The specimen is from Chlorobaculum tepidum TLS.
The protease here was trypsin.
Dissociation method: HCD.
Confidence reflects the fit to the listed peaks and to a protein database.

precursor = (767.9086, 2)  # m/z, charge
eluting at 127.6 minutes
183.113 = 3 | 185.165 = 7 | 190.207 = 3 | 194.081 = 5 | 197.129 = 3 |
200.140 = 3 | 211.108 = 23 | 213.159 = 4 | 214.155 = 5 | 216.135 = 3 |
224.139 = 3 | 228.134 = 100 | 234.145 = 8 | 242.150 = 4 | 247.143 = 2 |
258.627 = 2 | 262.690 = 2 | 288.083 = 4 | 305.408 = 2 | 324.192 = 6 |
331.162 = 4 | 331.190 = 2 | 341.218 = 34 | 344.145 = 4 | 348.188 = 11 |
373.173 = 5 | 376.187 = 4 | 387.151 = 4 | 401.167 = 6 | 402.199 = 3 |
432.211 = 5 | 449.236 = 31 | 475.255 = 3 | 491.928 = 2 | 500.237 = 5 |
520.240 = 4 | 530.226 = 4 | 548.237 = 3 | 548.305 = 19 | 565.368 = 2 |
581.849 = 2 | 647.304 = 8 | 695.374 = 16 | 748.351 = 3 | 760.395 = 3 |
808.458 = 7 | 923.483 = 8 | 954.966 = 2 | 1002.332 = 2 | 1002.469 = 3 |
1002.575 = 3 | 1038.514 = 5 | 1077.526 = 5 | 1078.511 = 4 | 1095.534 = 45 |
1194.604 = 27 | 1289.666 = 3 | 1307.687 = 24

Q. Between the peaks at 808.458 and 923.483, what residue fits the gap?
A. With a residue mass of 115.027, aspartate (D) matches the gap of 115.025.

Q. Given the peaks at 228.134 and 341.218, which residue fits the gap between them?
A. It works out to 113.084, which fits leucine or isoleucine (L/I) (residue mass 113.084).

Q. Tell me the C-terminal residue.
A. K, lysine.

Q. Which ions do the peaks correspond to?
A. y2 +SK = 234.145; y3 +N = 348.188; y4 +T = 449.236; y5 +V = 548.305; y6 +F = 695.374; y7 +L = 808.458; y8 +D = 923.483; y9 +D = 1038.514; y10 +G = 1095.534; y11 +V = 1194.604; y12 +L = 1307.687; b2 +VQ = 228.134; b3 +L = 341.218; y2-H2O = 216.135; y3-NH3 = 331.162; y4-NH3 = 432.211; y10-H2O = 1077.526; y10-NH3 = 1078.511; y12-H2O = 1289.666; b2-NH3 = 211.108; b3-NH3 = 324.192; a2 = 200.140; internal LV-CO = 185.165; internal LV = 213.159; internal QL-CO = 214.155; internal QL = 242.150; internal FV = 247.143; internal GDD = 288.083; internal DDL = 344.145; internal DLF = 376.187; internal VGDD = 387.151; internal GDDL = 401.167; internal VTNS = 402.199; internal DLFV = 475.255

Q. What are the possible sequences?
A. VQLVGDDLFVTNSK [99%]